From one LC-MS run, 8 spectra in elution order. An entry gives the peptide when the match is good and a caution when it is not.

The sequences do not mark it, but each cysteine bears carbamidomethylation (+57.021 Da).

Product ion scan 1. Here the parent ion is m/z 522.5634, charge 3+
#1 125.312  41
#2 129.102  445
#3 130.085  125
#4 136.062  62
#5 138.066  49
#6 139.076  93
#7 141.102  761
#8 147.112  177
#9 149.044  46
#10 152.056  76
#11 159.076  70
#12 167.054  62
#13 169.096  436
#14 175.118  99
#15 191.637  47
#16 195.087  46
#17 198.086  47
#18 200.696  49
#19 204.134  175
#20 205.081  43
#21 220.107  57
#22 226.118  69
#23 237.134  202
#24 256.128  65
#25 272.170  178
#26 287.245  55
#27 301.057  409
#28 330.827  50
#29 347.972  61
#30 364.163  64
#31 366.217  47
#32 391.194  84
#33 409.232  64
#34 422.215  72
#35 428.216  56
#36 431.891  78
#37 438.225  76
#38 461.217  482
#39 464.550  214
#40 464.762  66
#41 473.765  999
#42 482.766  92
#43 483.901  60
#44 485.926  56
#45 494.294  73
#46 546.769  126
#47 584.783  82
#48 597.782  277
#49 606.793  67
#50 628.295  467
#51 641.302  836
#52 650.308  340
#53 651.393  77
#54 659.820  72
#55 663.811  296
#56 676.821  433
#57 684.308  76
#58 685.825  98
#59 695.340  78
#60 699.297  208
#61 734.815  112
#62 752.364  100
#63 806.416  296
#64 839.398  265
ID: PASGPSSRPTS[Phospho]PCGK (0.65) or PASGPS[Phospho]SRPTSPCGK (0.15) or PASGPSSRPT[Phospho]SPCGK (0.10) or PASGPSS[Phospho]RPTSPCGK (0.10)
Protein's organism: Homo sapiens; Precursor neutral mass: 1564.668 Da
Peak assignments (best match): 141.10 = a2 | 461.22 = y4 | 129.10 = y1-H2O | 169.10 = b2 | 650.31 = y13-H3PO4 2+ | 699.30 = y13 2+ | 147.11 = y1 | 204.13 = y2 | 130.09 = y1-NH3 | 734.82 = y14 2+ | 685.83 = y14-H3PO4 2+ | 606.79 = y12-H3PO4 2+ | 256.13 = b3 | 364.16 = y3

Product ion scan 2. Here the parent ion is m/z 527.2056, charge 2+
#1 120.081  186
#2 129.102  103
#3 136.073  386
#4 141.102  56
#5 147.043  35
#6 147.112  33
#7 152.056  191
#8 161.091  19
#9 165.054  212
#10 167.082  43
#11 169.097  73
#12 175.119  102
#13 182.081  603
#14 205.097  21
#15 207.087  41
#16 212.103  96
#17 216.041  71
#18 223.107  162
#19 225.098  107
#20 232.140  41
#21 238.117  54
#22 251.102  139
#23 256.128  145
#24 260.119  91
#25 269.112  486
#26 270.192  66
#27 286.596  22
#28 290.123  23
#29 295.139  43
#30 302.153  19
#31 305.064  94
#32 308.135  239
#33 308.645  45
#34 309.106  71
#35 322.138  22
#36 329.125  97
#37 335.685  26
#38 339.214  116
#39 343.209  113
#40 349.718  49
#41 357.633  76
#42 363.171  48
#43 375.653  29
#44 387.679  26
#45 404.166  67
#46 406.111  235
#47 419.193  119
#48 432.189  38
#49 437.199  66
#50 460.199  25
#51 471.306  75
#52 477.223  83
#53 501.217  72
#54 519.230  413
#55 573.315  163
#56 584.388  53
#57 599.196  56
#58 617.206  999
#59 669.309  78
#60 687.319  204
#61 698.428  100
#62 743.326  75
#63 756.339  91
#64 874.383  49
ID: SHT[Phospho]PNPASY (0.65) or S[Phospho]HTPNPASY (0.30)
Protein's organism: Homo sapiens; Precursor neutral mass: 1052.397 Da
Peak assignments (best match): 617.21 = b5 | 182.08 = y1 | 269.11 = y2 | 519.23 = b5-H3PO4 | 136.07 = Imm-Y | 308.14 = b3-H3PO4 | 406.11 = b3 | 687.32 = b7-H3PO4 | 256.13 = internal PAS | 251.10 = y2-H2O | 419.19 = y4-H2O | 225.10 = b2 | 212.10 = internal PN | 260.12 = b5-H3PO4 2+ | 357.63 = b6 2+ | 169.10 = internal PA | 309.11 = b5 2+ | 437.20 = y4 | 599.20 = b5-H2O | 141.10 = internal PA-CO | 238.12 = internal PAS-H2O | 308.65 = b6-H3PO4 2+ | 207.09 = b2-H2O | 387.68 = b8-H3PO4 2+ | 322.14 = y3-H2O

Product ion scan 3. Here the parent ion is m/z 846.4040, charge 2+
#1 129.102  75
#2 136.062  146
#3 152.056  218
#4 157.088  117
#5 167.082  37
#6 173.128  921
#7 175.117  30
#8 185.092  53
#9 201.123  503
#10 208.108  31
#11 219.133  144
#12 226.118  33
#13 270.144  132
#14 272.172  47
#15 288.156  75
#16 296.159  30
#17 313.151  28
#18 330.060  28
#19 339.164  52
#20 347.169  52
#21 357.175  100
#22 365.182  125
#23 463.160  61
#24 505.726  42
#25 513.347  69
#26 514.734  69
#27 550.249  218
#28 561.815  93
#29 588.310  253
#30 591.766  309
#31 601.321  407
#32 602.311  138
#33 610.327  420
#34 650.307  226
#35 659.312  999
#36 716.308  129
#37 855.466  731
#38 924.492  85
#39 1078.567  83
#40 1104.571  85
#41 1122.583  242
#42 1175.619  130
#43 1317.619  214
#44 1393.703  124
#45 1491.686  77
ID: TVSSPPTS[Phospho]PRPGSAATV (0.95)
Modified residues: phosphorylation on S8; Formula: C68H115N20O28P; Protein's organism: Homo sapiens; Precursor neutral mass: 1690.793 Da
Peak assignments: 659.31 = y13 2+ | 173.13 = a2 | 855.47 = y9 | 201.12 = b2 | 610.33 = y13-H3PO4 2+ | 1122.58 = y12-H3PO4 | 650.31 = y13-H2O 2+ | 1317.62 = y13 | 219.13 = y2 | 602.31 = y7 | 270.14 = b3-H2O | 716.31 = internal PPTS[Phospho]PR | 1393.70 = y15-H3PO4 | 357.18 = b4-H2O | 924.49 = y10-H3PO4 | 1491.69 = y15 | 288.16 = b3 | 463.16 = internal PPTS[Phospho] | 185.09 = internal SP | 167.08 = internal SP-H2O | 296.16 = internal PPT | 313.15 = internal PGSA

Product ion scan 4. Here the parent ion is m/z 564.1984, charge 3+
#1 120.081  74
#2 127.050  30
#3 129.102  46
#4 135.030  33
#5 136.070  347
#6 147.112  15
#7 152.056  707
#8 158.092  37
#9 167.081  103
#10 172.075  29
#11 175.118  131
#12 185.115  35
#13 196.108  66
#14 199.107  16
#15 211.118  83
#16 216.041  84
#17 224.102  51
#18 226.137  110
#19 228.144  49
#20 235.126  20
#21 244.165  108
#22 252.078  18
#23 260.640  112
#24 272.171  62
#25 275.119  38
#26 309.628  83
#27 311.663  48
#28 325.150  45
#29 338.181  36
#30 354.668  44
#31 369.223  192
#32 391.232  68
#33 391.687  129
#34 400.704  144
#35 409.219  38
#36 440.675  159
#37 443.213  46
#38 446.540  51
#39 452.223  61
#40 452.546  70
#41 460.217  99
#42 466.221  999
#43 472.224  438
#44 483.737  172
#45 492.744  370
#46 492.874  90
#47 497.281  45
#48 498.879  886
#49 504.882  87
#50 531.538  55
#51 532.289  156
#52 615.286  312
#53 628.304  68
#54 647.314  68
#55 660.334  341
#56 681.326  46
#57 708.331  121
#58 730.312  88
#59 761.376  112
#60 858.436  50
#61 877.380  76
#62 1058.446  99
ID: S[Phospho]RS[Phospho]RS[Phospho]FDYNYR (0.90)
Modified residues: phosphorylation on S1, phosphorylation on S3 and phosphorylation on S5; Formula: C62H94N21O29P3; Protein's organism: Homo sapiens; Precursor neutral mass: 1689.573 Da
Peak assignments: 615.29 = y4 | 175.12 = y1 | 730.31 = y5 | 877.38 = y6 | 120.08 = Imm-F | 452.22 = y3 | 531.54 = precursor-H3PO4 3+ | 275.12 = b4-H3PO4 2+ | 158.09 = y1-NH3 | 338.18 = y2

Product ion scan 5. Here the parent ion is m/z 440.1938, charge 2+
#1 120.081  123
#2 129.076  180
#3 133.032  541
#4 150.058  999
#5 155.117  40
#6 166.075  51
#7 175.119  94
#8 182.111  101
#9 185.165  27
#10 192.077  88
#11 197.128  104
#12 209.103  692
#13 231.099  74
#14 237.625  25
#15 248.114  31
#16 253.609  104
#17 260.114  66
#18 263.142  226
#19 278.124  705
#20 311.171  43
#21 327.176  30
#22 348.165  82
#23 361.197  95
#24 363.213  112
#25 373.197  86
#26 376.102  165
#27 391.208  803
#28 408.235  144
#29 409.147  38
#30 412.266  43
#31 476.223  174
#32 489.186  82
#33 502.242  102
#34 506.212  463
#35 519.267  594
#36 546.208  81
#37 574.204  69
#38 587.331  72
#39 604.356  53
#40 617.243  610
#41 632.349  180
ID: AHS[Phospho]IQIM (0.99)
Modified residues: phosphorylation on S3; Formula: C34H59N10O13PS; Protein's organism: Homo sapiens; Precursor neutral mass: 878.373 Da
Peak assignments: 150.06 = y1 | 278.12 = b3-H3PO4 | 209.10 = b2 | 617.24 = b5 | 519.27 = b5-H3PO4 | 263.14 = y2 | 632.35 = b6-H3PO4 | 376.10 = b3 | 489.19 = b4 | 546.21 = internal HS[Phospho]IQ | 409.15 = internal S[Phospho]IQ

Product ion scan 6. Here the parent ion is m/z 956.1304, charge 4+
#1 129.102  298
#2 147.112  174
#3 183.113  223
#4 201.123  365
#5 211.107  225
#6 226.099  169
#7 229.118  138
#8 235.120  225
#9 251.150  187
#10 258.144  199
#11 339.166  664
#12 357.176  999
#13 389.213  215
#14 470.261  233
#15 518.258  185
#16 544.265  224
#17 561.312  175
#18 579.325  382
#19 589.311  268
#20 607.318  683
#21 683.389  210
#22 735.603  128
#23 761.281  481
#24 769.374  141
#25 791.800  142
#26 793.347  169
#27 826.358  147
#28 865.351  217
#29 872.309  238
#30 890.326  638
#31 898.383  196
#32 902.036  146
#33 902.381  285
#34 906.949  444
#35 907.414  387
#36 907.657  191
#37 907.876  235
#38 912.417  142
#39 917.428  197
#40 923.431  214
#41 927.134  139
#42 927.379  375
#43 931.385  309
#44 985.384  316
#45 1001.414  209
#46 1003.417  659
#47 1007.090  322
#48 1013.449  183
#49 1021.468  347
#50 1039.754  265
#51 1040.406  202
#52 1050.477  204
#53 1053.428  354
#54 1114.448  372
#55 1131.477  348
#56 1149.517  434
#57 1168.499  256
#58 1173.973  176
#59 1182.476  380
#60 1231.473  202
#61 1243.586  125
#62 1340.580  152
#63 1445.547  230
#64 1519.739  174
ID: EVQIHPDSDQISGLHGNS[Phospho]FHS[Phospho]EDEIEY[Phospho]ENQK (0.55) or EVQIHPDSDQIS[Phospho]GLHGNSFHS[Phospho]EDEIEY[Phospho]ENQK (0.40)
Protein's organism: Homo sapiens; Precursor neutral mass: 3820.492 Da
Peak assignments (best match): 357.18 = b3 | 607.32 = b5 | 339.17 = b3-H2O | 1003.42 = y7 | 890.33 = y6 | 761.28 = y5 | 1149.52 = b10 | 579.33 = a5 | 1114.45 = y8-H2O | 201.12 = a2 | 1131.48 = b20-NH3 2+ | 1021.47 = b9 | 129.10 = y1-H2O | 589.31 = b5-H2O | 872.31 = y6-H2O | 470.26 = b4 | 1445.55 = y11-H3PO4 | 211.11 = b2-H2O | 235.12 = internal HP | 865.35 = y13-H3PO4 2+ | 389.21 = y3 | 1231.47 = y30 3+ | 258.14 = y2-NH3 | 251.15 = internal IH | 518.26 = y4 | 147.11 = y1 | 1519.74 = b14 | 791.80 = y12-H3PO4 2+ | 229.12 = b2

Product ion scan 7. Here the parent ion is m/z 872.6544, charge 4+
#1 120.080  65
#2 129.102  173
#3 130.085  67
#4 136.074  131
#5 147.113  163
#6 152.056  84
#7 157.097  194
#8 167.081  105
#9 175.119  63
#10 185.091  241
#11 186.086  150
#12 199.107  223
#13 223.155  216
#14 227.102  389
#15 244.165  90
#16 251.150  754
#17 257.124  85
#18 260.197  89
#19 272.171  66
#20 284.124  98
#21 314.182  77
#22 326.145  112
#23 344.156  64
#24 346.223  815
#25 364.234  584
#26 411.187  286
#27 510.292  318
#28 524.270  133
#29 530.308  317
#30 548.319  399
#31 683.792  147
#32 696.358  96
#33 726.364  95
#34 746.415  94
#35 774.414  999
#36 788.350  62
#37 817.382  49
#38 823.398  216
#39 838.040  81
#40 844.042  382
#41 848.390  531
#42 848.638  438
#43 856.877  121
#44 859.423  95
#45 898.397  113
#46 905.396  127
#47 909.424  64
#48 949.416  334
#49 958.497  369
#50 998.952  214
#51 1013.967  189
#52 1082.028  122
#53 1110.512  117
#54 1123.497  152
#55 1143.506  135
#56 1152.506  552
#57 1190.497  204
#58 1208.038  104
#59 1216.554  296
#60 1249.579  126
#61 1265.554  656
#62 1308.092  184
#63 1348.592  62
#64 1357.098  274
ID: HLLPSPEPSPEGSYVGQHSQGLGGHY[Phospho]ADSYLK (0.80) or HLLPSPEPSPEGSYVGQHS[Phospho]QGLGGHYADSYLK (0.10)
Protein's organism: Homo sapiens; Precursor neutral mass: 3486.588 Da
Peak assignments (best match): 774.41 = b7 | 346.22 = b3-H2O | 251.15 = b2 | 1265.55 = y23 2+ | 364.23 = b3 | 1152.51 = y21 2+ | 548.32 = b5 | 227.10 = internal PE | 844.04 = y23 3+ | 958.50 = b9 | 949.42 = y17 2+ | 510.29 = y4 | 530.31 = b5-H2O | 411.19 = internal PSPE | 185.09 = internal PS | 199.11 = internal PE-CO | 223.16 = a2 | 998.95 = y18 2+ | 1190.50 = y10 | 157.10 = internal VG | 129.10 = y1-H2O | 147.11 = y1 | 186.09 = internal GQ | 1143.51 = y21-H2O 2+ | 136.07 = Imm-Y | 905.40 = y25 3+ | 856.88 = y15 2+ | 167.08 = internal PS-H2O | 284.12 = internal PEG | 696.36 = y6 | 746.42 = a7 | 260.20 = y2 | 314.18 = b6-H2O 2+ | 130.09 = y1-NH3 | 1348.59 = y25-H2O 2+ | 788.35 = y14 2+

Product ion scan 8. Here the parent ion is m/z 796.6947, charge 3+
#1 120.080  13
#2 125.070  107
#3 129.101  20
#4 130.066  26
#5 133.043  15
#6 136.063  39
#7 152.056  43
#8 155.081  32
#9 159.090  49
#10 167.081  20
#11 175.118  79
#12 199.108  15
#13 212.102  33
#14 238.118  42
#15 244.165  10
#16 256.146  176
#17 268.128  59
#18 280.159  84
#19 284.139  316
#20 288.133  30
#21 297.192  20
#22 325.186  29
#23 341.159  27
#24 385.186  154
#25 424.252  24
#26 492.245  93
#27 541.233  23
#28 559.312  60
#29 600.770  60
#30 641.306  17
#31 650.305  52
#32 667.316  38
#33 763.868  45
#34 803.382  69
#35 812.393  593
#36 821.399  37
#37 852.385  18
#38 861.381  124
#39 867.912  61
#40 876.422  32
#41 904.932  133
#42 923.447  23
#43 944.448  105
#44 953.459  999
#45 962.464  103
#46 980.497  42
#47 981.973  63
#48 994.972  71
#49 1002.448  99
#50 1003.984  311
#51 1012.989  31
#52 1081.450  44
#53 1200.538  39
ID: PWTPGQPGGLVGCPGSGGS[Phospho]PMRR (0.80) or PWTPGQPGGLVGCPGS[Phospho]GGSPMRR (0.20)
Protein's organism: Homo sapiens; Precursor neutral mass: 2387.062 Da
Peak assignments (best match): 953.46 = y20-H3PO4 2+ | 812.39 = y17-H3PO4 2+ | 284.14 = b2 | 1003.98 = y21-H3PO4 2+ | 256.15 = a2 | 385.19 = b3 | 904.93 = y19-H3PO4 2+ | 861.38 = y17 2+ | 1002.45 = y20 2+ | 492.25 = y10-H3PO4 2+ | 280.16 = y4 2+ | 175.12 = y1 | 803.38 = b8-H2O | 600.77 = y12-H3PO4 2+ | 559.31 = y4 | 159.09 = Imm-W | 763.87 = y16-H3PO4 2+ | 1081.45 = y10 | 1200.54 = y12-H3PO4 | 667.32 = b6 | 821.40 = b8 | 212.10 = internal PGG | 155.08 = internal PG | 876.42 = y18-H3PO4 2+ | 288.13 = internal WT | 325.19 = internal PGGL | 424.25 = internal PGGLV | 541.23 = y10 2+ | 852.39 = y17-H2O 2+ | 199.11 = internal TP | 133.04 = Imm-C(cam)

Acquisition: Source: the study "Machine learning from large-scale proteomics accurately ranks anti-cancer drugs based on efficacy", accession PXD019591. Sample species: Homo sapiens. The sample: material: cancer cell line. Digestion enzyme: trypsin. Acquired on Q Exactive Plus.